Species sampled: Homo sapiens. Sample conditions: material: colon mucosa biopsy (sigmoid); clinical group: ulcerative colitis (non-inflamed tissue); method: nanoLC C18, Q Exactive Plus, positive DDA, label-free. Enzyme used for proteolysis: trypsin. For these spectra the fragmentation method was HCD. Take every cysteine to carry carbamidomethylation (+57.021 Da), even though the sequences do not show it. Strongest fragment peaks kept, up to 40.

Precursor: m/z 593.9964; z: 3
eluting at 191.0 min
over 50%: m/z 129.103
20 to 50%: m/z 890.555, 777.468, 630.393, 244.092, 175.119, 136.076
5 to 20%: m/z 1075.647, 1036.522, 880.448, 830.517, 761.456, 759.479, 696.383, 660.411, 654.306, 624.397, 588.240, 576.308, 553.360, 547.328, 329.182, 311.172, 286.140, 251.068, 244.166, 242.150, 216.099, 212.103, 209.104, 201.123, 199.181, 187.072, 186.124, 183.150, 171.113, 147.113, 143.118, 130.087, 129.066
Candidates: {"QSFNEVGKLFTQILR": 0.90}
Chemical formula: C81H130N22O23
Mass error: -0.3 ppm
Source protein: Ras-related protein R-Ras (RRAS, P10301)
Protein's organism: Homo sapiens
Observed mass: 1778.967 Da
Residues the ladder does not order: Q1-S2, F3-V6, G7-K8, T11-L14
Labelled peaks: 175.119 y1; 216.099 b2; 286.140 int EVG; 588.240 b5-H2O; 630.393 y5; 777.468 y6; 890.555 y7; 1075.647 y9